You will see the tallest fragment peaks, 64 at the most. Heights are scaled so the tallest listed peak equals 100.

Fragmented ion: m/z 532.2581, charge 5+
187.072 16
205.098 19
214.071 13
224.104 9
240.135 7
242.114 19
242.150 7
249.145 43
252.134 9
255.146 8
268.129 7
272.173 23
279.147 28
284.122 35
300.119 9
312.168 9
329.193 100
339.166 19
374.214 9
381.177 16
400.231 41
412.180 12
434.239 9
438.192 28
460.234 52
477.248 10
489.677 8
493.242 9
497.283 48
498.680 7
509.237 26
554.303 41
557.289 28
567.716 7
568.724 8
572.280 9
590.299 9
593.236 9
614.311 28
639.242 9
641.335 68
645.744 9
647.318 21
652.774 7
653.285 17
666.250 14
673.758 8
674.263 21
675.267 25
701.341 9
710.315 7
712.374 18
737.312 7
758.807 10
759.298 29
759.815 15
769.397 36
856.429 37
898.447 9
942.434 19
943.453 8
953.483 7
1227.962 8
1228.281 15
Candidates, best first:
- GFSGLQGPPGPPGSPGEQGPSGASGPAGPR, 90%
Chemical formula: C114H173N35O39 | Precursor mass error: -3.3 ppm | Explained intensity: 56% | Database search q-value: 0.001 | Measured neutral mass: 2656.254 Da
Fragment assignments:
187.072 16 int. GE
205.098 19 b2
214.071 13 n/a
224.104 9 int. PGS-H2O
240.135 7 n/a
242.114 19 int. PGS
242.150 7 int. LQ
249.145 43 y5²⁺
252.134 9 int. GPP
255.146 8 y2-NH3
268.129 7 n/a
272.173 23 y2
279.147 28 n/a
284.122 35 int. PGE
300.119 9 n/a
312.168 9 y3-NH3
329.193 100 y3
339.166 19 int. PPGS
374.214 9 n/a
381.177 16 n/a
400.231 41 y4
412.180 12 int. PGEQ
434.239 9 n/a
438.192 28 n/a
460.234 52 n/a
477.248 10 y11²⁺
489.677 8 n/a
493.242 9 int. PGPPGS
497.283 48 y5
498.680 7 n/a
509.237 26 n/a
554.303 41 y6
557.289 28 n/a
567.716 7 n/a
568.724 8 n/a
572.280 9 b6-H2O
590.299 9 b6
593.236 9 n/a
614.311 28 n/a
639.242 9 n/a
641.335 68 y7
645.744 9 n/a
647.318 21 b7
652.774 7 n/a
653.285 17 n/a
666.250 14 n/a
673.758 8 n/a
674.263 21 n/a
675.267 25 n/a
701.341 9 n/a
710.315 7 n/a
712.374 18 y8
737.312 7 n/a
758.807 10 n/a
759.298 29 n/a
759.815 15 n/a
769.397 36 y9
856.429 37 y10
898.447 9 b10
942.434 19 n/a
943.453 8 n/a
953.483 7 y11
1227.962 8 n/a
1228.281 15 n/a

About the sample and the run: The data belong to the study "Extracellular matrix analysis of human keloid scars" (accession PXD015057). Sample from Homo sapiens. Recorded for this sample: material: dermis (de-epithelialized skin); extract: 4 M guanidine hydrochloride (integral ECM fraction). The digestion used trypsin. Instrument for these spectra: Q Exactive.